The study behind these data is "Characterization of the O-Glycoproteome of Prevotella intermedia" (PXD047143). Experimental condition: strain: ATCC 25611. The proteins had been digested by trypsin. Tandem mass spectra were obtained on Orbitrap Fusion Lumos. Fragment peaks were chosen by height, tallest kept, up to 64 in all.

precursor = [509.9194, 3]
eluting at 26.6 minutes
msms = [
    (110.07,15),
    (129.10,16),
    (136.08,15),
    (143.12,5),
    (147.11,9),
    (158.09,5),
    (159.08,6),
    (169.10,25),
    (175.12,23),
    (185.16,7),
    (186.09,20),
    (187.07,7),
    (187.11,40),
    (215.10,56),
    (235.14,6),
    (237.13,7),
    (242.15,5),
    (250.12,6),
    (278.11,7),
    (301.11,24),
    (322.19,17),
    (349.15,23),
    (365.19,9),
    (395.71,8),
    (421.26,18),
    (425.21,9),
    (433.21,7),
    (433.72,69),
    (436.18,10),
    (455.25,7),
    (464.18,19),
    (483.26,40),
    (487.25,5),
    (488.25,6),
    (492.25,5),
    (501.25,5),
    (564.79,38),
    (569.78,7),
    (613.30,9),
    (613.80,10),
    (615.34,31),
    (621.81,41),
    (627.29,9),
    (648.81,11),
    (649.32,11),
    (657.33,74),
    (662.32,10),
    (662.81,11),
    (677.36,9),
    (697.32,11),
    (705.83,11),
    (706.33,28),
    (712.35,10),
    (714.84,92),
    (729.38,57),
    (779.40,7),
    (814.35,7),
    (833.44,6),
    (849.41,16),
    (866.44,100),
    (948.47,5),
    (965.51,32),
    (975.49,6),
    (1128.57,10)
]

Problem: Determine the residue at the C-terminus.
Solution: Residue: arginine (R).

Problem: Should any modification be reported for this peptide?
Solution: Yes. What should be reported: carbamidomethylation on H9.

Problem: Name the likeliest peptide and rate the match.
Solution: {"VDANYVHNH[Carbamidomethyl]VFR": 0.90}

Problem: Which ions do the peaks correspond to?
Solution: y1 = 175.12 | y2 = 322.19 | y3 = 421.26 | y4 = 615.34 | y5 = 729.38 | y5++ = 365.19 | y6 = 866.44 | y6++ = 433.72 | y7 = 965.51 | y7++ = 483.26 | y8 = 1128.57 | y8++ = 564.79 | y9++ = 621.81 | y10++ = 657.33 | y11++ = 714.84 | b2 = 215.10 | y1-NH3 = 158.09 | y5-NH3 = 712.35 | y6-NH3 = 849.41 | y6-NH3++ = 425.21 | y7-NH3 = 948.47 | y9-NH3++ = 613.30 | y10-NH3++ = 648.81 | y11-H2O++ = 705.83 | y11-NH3++ = 706.33 | a2 = 187.11 | int. DA-CO = 159.08 | int. AN = 186.09 | int. DA = 187.07 | int. VH = 237.13 | int. NY-CO = 250.12 | int. NY = 278.11 | int. DAN = 301.11 | int. ANY = 349.15 | int. DANY = 464.18 | imm. H = 110.07 | imm. Y = 136.08 | y9-NH3++ iso1 = 613.80 | y10-NH3++ iso1 = 649.32

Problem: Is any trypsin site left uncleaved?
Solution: Zero missed sites.